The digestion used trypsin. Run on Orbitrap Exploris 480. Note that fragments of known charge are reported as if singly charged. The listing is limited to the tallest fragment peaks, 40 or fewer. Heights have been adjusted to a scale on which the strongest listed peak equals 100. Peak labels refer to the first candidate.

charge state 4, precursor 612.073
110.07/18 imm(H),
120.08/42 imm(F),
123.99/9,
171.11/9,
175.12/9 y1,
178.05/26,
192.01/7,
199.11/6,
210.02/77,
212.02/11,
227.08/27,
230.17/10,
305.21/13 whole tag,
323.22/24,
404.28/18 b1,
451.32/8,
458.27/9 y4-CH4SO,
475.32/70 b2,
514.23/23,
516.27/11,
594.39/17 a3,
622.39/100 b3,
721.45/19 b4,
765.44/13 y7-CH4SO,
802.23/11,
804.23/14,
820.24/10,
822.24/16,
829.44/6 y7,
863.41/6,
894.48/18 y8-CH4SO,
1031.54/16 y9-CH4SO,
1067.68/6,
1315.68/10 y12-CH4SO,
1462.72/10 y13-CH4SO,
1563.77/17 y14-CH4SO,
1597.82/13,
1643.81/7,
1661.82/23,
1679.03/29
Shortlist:
  [+304.2071]-VAFVPTM[+15.9949]GNLHEGHLSLM[+15.9949]R (high)
Formula: C101[13C]7H174N28[15N]2O30S2
Monoisotopic mass: 2444.2629 Da
Backbone bonds with an ion: 6 of 18
Measured neutral mass: 2444.263 Da